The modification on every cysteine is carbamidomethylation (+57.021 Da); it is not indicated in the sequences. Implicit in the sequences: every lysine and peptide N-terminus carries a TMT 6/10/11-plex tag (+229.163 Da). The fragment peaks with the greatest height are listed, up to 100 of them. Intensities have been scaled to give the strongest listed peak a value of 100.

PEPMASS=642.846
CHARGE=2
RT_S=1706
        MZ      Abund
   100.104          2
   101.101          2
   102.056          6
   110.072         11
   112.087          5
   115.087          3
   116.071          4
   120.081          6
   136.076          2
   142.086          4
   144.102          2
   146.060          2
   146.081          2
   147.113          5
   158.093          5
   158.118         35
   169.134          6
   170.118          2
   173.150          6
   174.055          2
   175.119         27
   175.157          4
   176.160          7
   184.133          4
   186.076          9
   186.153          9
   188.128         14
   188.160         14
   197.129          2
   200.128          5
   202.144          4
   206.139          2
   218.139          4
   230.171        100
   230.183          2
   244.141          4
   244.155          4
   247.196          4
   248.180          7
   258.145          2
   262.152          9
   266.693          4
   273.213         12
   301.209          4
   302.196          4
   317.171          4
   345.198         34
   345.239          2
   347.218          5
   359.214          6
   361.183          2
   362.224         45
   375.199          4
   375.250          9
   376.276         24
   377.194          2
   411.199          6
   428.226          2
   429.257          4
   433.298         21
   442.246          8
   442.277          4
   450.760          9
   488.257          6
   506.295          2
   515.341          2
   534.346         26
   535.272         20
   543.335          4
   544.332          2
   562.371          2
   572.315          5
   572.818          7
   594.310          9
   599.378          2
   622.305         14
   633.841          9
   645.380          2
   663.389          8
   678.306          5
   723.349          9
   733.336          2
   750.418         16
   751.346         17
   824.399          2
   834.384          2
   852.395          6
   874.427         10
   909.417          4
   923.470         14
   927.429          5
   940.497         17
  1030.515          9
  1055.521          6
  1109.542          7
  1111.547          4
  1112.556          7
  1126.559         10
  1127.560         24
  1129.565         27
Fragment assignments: y1 at 376.28, y2 at 433.30, y3 at 534.35, y4 at 663.39, y5 at 750.42, y6 at 940.50, b1 at 345.20, b2 at 535.27, b3 at 622.31, b4 at 751.35, b5 at 852.40, b6 at 909.42, y4-H2O at 645.38, y6-NH3 at 923.47, b4-H2O at 733.34, b5-H2O at 834.38, a3 at 594.31, a4 at 723.35, a5 at 824.40, parent-H2O^2+ at 633.84, Imm-E at 102.06, cleaved tag at 230.17
Top hit: DW(kyn)SETGK - 90%
Calculated mass: 1283.6763 Da; Share of listed intensity explained: 41%; Bonds covered: 6 of 6; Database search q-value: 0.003; Protein's organism: Mus musculus; Neutral mass: 1283.677 Da; Stretches of unproven order: none

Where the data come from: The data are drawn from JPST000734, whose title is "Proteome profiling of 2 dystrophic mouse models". Taxonomy: Mus musculus. Sample details: strain: C57BL/6 background; material: tibialis anterior muscle; health: mixed: healthy and Duchenne muscular dystrophy models; multiplexed genotypes: wild type, mdx, mdx52 (3 mice each); fraction: IEF fraction 32. Proteolysis was carried out with trypsin. Fragmentation was carried out by HCD, with Q Exactive as the instrument.